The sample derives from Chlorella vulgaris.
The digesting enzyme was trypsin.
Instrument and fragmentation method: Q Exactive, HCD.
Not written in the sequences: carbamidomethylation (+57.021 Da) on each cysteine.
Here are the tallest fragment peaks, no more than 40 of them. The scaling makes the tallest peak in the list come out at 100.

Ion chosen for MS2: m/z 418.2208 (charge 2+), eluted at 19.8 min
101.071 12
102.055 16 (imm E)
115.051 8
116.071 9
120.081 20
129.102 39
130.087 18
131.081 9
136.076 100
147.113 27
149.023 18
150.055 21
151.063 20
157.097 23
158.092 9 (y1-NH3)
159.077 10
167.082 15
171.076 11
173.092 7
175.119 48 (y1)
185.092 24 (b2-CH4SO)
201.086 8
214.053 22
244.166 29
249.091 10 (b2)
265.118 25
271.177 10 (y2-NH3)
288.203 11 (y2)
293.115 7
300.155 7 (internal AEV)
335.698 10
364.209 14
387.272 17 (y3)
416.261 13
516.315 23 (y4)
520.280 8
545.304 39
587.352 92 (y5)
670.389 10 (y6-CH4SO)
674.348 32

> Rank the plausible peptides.
TM(ox)AEVLR
How sure: very strong, 99%

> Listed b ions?
b2.

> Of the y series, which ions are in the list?
y1, y2, y3, y4 and y5.